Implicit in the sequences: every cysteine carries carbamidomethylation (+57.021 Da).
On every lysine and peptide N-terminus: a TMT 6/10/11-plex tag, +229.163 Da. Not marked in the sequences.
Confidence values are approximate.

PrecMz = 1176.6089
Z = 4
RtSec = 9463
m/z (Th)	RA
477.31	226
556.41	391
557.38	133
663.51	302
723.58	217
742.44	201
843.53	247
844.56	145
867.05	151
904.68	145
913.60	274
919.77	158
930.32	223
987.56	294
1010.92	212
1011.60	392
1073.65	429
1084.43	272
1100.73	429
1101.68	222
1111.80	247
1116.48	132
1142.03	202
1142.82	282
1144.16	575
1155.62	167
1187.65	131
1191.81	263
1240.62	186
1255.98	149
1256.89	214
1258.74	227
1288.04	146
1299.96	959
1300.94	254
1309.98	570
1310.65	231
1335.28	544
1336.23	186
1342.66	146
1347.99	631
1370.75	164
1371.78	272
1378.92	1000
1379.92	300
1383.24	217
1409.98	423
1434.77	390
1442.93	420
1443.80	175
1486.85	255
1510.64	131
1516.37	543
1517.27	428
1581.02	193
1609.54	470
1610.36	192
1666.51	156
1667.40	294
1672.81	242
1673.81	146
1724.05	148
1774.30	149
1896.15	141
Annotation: 477.31 y2, 663.51 y4, 913.60 y6, 1191.81 y16^2+, 1299.96 y18^2+, 867.05 y18^3+, 1335.28 y19^2+, 1378.92 y20^2+, 919.77 y20^3+, 1442.93 y21^2+, 1516.37 y22^2+, 1581.02 y23^2+, 1609.54 y24^2+, 1073.65 y24^3+, 1111.80 y25^3+, 1288.04 y31^3+, 556.41 b3, 742.44 b4, 843.53 b5, 987.56 b7, 1100.73 b8, 1187.65 b9, 1258.74 b10, 1371.78 b11, 1486.85 b12, 1672.81 b14, 1774.30 b28^2+, 1896.15 b30^2+, 1347.99 b32^3+, 1409.98 b34^3+, 557.38 b3 iso1, 844.56 b5 iso1, 1101.68 b8 iso1, 1673.81 b14 iso1
Matches:
1. NLVWTSGISALDGEFQSASEVDFYIDKDMIHIADTK: very strong
Mods: only the fixed ones
Share of listed intensity explained: 60%
Bond coverage: 20 of 35
From protein: Eukaryotic translation initiation factor 3 subunit L (EIF3L, Q9Y262)
Location: 499-534
Observed mass: 4702.406 Da
Residues whose order the peaks leave open: N1-V3, S6-G7, S19-E20, V21-D28, M29-I30, H31-I32, A33-D34, T35-K36

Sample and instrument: The specimen is from Homo sapiens. The proteins underwent trypsin digestion. The instrument was Orbitrap Fusion Lumos, and the fragmentation method was CID. Fragment masses are of low resolution, good to about 0.5 m/z.